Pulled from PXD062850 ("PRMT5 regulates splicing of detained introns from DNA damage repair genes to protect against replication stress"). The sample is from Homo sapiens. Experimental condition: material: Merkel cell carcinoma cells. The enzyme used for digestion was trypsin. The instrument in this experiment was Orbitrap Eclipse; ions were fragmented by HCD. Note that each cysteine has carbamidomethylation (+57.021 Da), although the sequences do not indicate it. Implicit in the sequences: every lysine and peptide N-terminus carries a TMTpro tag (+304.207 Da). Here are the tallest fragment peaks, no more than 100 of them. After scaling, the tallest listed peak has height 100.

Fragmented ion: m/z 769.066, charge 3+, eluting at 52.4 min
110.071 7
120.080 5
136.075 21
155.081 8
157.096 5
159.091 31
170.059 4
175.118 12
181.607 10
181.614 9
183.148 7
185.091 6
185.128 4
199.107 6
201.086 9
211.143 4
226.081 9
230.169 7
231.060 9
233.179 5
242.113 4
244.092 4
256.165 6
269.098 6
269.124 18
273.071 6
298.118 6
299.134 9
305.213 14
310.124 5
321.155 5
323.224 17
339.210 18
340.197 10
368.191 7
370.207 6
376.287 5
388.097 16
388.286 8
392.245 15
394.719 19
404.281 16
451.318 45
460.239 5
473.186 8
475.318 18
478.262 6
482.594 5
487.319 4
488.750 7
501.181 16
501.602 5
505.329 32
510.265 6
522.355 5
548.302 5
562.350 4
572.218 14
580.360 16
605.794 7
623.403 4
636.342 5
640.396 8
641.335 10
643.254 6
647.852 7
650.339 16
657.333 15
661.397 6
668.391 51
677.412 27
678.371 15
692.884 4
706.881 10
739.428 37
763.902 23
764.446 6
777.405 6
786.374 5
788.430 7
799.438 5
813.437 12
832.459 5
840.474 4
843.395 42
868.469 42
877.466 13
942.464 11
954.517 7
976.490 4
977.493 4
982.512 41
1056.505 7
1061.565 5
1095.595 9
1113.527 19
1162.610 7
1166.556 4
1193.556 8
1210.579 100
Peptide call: SLYAENLPGNVGEFTAYR - 0.99
PTMs: only the fixed ones
Bonds covered: 15 of 17
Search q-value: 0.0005
Protein's organism: Homo sapiens
Measured neutral mass: 2304.176 Da
Order taken from the database: T15-Y17
Peak identities:
m/z 175.12: y1+
m/z 510.27: y4+
m/z 657.33: y5+
m/z 786.37: y6+
m/z 843.40: y7+
m/z 942.46: y8+
m/z 1056.51: y9+
m/z 1113.53: y10+
m/z 1210.58: y11+
m/z 605.79: y11++
m/z 392.25: b1+
m/z 505.33: b2+
m/z 668.39: b3+
m/z 739.43: b4+
m/z 868.47: b5+
m/z 982.51: b6+
m/z 1095.60: b7+
m/z 321.16: y2-NH3+
m/z 1193.56: y11-NH3+
m/z 487.32: b2-H2O+
m/z 640.40: a3+
m/z 840.47: a5+
m/z 954.52: a6+
m/z 155.08: internal PG
m/z 157.10: internal VG
m/z 183.15: internal LP-CO
m/z 201.09: internal AE
m/z 211.14: internal LP
m/z 226.08: internal EN-H2O
m/z 244.09: internal EN
m/z 269.12: internal PGN
m/z 368.19: internal PGNV
m/z 120.08: imm. F
m/z 136.08: imm. Y
m/z 305.21: cleaved tag